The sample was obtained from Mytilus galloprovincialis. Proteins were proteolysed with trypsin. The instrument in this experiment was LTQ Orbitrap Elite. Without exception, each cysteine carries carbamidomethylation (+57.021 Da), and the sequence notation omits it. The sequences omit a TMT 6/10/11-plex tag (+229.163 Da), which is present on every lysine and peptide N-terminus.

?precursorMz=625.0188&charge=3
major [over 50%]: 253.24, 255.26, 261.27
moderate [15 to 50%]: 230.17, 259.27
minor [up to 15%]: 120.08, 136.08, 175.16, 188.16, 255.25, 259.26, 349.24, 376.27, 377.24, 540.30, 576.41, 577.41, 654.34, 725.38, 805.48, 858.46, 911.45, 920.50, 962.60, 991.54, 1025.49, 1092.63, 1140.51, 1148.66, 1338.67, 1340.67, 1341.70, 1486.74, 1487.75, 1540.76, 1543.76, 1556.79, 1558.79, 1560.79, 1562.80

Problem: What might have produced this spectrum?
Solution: FYNAADNDKK
Probability correct: 0.99

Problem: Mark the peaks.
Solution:
230.17,whole tag
1140.51,b8
911.45,b6
654.34,b3
376.27,y1
377.24,b1
725.38,b4
349.24,a1
1148.66,y6
540.30,b2
120.08,immonium F
136.08,immonium Y
1025.49,b7
962.60,y4

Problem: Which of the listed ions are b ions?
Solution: b1, b2, b3, b4, b6, b7 and b8.